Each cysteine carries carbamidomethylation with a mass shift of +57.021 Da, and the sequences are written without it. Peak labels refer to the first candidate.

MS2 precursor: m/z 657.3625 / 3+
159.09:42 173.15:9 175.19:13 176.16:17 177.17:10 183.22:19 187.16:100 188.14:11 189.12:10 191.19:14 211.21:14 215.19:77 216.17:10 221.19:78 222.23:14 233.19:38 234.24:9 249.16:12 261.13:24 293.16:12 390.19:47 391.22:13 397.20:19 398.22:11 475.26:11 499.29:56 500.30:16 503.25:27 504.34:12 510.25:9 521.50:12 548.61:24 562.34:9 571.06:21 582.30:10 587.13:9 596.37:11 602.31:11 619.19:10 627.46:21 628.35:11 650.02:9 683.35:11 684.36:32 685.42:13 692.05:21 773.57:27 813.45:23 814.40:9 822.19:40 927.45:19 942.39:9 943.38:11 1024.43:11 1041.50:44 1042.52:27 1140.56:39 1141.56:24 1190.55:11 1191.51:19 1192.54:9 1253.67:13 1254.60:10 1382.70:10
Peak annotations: y1 = 175.19 | y4 = 499.29 | y6 = 684.36 | y7 = 813.45 | y8 = 927.45 | y9 = 1041.50 | y9++ = 521.50 | y10 = 1140.56 | y10++ = 571.06 | y11 = 1253.67 | y12 = 1382.70 | y12++ = 692.05 | y13++ = 773.57 | y14++ = 822.19 | y14+++ = 548.61 | b2 = 215.19 | a2 = 187.16 | y5 or y11++ = 627.46 | y4 isotope = 500.30 | y6 isotope = 685.42 | y7 isotope = 814.40 | y9 isotope = 1042.52 | y10 isotope = 1141.56 | y11 isotope = 1254.60
First choice: TLLPYEIVNNEGKPNIR (0.99)
Mods: none; Calculated mass: 1969.0633 Da; Precursor error: +1.2 ppm; Matched intensity: 52%; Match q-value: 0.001; Source protein: Endoplasmic reticulum chaperone BIP (BIP, A0A509AJG0); Order not shown by the fragments: T1-L2, G12-K13, P14-I16

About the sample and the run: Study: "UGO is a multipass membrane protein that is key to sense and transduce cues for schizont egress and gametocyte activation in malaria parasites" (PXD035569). Origin (species): Plasmodium berghei ANKA. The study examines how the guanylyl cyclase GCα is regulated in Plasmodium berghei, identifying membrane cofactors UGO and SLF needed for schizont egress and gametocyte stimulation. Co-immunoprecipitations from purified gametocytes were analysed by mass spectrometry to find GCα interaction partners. Co-immunoprecipitation from purified gametocytes, on-bead trypsin digestion; nanoLC (Easy nLC1200) ESI-MS/MS on Orbitrap Fusion Lumos, data-dependent acquisition, MS1 at 120000 resolution, 3 s cycle. Sample details: strain: ANKA; material: purified gametocytes; extract: co-immunoprecipitation, on-bead trypsin digest. The sample was digested using trypsin. Measured on Orbitrap Fusion Lumos. Fragment m/z values are accurate only to about 0.5.